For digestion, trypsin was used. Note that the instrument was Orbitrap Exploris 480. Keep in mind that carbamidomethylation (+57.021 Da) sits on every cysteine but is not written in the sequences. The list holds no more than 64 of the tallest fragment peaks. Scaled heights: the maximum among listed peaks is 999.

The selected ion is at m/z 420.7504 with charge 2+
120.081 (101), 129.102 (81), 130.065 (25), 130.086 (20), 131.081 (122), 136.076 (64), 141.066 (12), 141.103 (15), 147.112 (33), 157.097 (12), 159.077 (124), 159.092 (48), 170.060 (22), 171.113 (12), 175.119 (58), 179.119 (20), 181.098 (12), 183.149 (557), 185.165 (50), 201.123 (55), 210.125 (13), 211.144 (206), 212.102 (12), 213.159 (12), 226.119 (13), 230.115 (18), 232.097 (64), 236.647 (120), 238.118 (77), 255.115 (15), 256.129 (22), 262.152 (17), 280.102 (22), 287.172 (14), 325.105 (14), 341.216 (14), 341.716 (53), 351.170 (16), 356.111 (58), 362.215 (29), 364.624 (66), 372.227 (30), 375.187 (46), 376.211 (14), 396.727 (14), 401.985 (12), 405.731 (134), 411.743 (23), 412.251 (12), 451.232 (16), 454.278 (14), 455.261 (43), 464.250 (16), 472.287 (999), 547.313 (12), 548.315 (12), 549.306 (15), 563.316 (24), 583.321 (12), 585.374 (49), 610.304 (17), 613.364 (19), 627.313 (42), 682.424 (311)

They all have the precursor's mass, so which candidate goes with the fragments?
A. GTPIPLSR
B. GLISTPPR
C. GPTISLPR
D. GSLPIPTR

A fits best. The b and y ions that match come to 9 for A, 2 for B, 5 for C and 1 for D.

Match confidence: 0.98
Labelled peaks: 131.08 (a2), 141.07 (b2-H2O), 159.08 (b2), 175.12 (y1), 183.15 (int. PI-CO), 201.12 (int. LS), 211.14 (int. PI), 236.65 (y4++), 238.12 (b3-H2O), 256.13 (b3), 262.15 (y2), 341.72 (y6++), 411.74 (precursor-H2O++), 454.28 (y4-H2O), 455.26 (y4-NH3), 472.29 (y4), 585.37 (y5), 682.42 (y6)